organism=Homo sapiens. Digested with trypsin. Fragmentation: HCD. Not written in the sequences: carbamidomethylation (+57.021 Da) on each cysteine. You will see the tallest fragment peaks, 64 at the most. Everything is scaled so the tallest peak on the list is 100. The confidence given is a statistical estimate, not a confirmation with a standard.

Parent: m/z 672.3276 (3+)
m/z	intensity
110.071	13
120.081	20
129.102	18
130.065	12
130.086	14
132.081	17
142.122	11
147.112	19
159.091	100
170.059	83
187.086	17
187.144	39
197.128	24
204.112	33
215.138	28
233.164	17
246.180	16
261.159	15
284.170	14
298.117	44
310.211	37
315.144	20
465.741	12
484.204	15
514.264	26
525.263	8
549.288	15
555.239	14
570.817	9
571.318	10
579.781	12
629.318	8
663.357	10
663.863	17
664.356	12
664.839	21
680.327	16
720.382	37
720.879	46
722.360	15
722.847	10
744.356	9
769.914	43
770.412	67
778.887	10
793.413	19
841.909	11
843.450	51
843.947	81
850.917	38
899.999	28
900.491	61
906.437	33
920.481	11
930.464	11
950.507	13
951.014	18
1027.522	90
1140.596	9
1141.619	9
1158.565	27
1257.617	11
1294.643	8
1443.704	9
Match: WQGSLDAVMPHLMHQHK, 99%
PTMs: none; Elemental formula: C89H135N27O23S2; Calculated monoisotopic mass: 2013.9666 Da; Error: -2.8 ppm; Matched intensity: 40%; Measured neutral mass: 2013.961 Da; Residues the ladder does not order: W1-Q2, G3-S4, H14-Q15
Peak annotations:
mz,ion
147.112,y_1 +K
284.170,y_2 +H
549.288,y_4 +HQ
680.327,y_5 +M
793.413,y_6 +L
930.464,y_7 +H
465.741,y_7^2+
1027.522,y_8 +P
514.264,y_8^2+
1158.565,y_9 +M
579.781,y_9^2+
1257.617,y_10 +V
629.318,y_10^2+
664.839,y_11^2+ +A
1443.704,y_12 +D
722.360,y_12^2+
778.887,y_13^2+ +L
850.917,y_15^2+ +GS
315.144,b_2 +WQ
129.102,y_1-H2O
130.086,y_1-NH3
841.909,y_15-H2O^2+
906.437,y_16-NH3^2+
298.117,b_2-NH3
744.356,int PHLMHQ
110.071,immonium H
159.091,immonium W